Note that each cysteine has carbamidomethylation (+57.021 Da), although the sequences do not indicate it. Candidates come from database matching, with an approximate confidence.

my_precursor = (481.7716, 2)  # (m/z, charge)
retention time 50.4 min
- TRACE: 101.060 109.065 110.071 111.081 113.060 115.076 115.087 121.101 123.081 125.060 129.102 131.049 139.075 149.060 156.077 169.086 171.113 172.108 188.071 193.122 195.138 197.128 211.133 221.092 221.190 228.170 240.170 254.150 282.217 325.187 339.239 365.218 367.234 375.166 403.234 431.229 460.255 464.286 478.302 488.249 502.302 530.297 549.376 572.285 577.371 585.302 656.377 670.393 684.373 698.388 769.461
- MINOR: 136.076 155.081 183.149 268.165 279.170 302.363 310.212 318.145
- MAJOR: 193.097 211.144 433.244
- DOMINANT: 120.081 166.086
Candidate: GYPLVPGLF
Est. probability: 99%
Molecular formula: C49H71N9O11
Theoretical neutral mass: 961.5273 Da
Error: +1.4 ppm
Backbone bonds with an ion: 6 of 8
Peptide ends: one end was not made by the enzyme
Order not shown by the fragments: G1-Y2, P6-G7
Fragment annotation: y1+ at 166.086; imm. F at 120.081; a2+ at 193.097; internal-PL at 211.144; y4+ at 433.244; internal-PGL at 268.165; internal-PG at 155.081; internal-PLV at 310.212; imm. Y at 136.076; internal-PL-CO at 183.149; b3+ at 318.145; y2+ at 279.170; internal-PLVPG at 464.286; a5+ at 502.302; internal-PLVPGL at 577.371; b5+ at 530.297; b2+ at 221.092; b4+ at 431.229; internal-LVPG at 367.234; b7+ at 684.373; internal-GL at 171.113; a4+ at 403.234; internal-VPG at 254.150; a7+ at 656.377; internal-VP at 197.128

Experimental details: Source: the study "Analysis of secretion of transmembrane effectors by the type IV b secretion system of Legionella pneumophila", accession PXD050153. Sample: Legionella pneumophila. The digestion used trypsin. Acquired on Q Exactive with HCD.